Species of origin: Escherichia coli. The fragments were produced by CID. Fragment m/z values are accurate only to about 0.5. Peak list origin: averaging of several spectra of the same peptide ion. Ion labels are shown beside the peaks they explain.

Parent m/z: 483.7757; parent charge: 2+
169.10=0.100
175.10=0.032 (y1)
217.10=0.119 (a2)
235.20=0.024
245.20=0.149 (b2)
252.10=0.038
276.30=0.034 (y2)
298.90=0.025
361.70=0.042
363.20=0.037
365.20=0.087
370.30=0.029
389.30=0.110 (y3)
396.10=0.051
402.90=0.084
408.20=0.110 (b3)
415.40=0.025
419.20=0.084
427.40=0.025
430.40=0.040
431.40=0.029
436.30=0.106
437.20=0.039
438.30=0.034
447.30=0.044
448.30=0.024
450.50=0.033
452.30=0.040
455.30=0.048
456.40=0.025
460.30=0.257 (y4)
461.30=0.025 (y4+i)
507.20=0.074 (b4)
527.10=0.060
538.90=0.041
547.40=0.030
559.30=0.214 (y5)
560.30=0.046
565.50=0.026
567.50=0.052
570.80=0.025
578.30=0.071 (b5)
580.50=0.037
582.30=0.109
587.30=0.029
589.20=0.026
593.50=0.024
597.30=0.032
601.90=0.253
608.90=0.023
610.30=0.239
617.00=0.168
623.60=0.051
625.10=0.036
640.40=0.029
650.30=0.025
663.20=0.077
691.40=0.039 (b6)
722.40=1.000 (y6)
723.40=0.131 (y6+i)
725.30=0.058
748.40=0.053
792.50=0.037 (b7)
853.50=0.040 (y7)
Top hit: LMYVALTR
How sure: 0.99
Next best: none
Mods: none
Chemical formula: C44H75N11O11S
Explained intensity: 48%
Backbone bonds with an ion: 7 of 7
Order taken from the database: none